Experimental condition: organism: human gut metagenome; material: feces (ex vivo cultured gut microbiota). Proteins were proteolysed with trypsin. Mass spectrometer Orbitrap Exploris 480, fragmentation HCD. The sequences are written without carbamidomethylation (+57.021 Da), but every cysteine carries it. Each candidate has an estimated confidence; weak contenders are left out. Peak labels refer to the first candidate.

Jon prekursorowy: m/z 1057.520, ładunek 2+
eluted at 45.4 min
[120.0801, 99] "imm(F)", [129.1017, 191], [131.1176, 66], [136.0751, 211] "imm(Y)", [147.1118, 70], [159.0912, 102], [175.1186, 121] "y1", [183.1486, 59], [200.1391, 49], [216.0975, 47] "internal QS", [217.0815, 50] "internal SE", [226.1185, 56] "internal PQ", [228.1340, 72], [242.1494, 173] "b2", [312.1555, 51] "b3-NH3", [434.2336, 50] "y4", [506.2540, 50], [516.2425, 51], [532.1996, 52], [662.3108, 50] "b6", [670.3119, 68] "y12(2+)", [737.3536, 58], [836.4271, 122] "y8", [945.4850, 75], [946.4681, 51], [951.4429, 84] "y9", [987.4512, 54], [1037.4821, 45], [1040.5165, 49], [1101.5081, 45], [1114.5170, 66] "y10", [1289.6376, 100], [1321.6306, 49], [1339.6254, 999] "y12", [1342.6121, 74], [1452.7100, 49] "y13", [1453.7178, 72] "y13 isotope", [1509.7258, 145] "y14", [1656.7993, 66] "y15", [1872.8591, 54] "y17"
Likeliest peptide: LQSEFGLPQYDASMLTASR 0.99
Modified residues: none | Monoisotopic mass: 2113.0150 Da | Share of listed intensity explained: 66% | Cleavages seen: 10 of 18 | Observed mass: 2113.025 Da | Order not fixed by the main ion series: L1-Q2, S3-E4, P8-Q9, A12-L15, T16-S18